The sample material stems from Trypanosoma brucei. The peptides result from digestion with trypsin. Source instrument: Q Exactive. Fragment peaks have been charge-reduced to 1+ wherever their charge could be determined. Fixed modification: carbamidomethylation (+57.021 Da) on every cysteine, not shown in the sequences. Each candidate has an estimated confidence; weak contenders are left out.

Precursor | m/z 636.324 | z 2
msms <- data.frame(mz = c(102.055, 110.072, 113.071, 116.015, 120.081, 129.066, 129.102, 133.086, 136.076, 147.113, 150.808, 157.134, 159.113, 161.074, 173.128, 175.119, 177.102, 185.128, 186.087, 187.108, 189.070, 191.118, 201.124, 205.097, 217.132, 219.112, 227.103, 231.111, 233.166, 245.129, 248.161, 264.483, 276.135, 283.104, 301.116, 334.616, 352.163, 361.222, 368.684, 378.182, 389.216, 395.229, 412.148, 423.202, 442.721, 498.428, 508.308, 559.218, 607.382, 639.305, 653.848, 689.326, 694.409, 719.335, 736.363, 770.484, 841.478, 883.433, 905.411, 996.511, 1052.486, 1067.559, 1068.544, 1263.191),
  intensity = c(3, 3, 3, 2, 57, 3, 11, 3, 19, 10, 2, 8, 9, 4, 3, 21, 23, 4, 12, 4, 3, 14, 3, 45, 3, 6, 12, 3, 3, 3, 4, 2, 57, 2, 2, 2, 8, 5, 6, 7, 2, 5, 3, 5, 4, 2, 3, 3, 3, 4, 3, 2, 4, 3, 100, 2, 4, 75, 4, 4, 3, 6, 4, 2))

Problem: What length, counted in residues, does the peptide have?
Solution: The peptide is 11 residues long.

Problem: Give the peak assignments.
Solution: 175.119 [y1], 639.305 [y5], 736.363 [y6], 368.684 [y6^2], 883.433 [y7], 996.511 [y8], 1067.559 [y9], 205.097 [b2], 276.135 [b3], 389.216 [b4], 719.335 [y6-NH3], 177.102 [a2], 361.222 [a4], 157.134 [AI-CO internal], 185.128 [AI internal], 191.118 [FA-CO internal], 217.132 [FP-CO internal], 219.112 [FA internal], 245.129 [FP internal], 102.055 [Imm-E], 120.081 [Imm-F]

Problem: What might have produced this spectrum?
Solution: GFAIFPFTSER
ID confidence: confident

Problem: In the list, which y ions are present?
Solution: y1, y5, y6, y7, y8 and y9.

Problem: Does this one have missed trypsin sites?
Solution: Zero missed sites.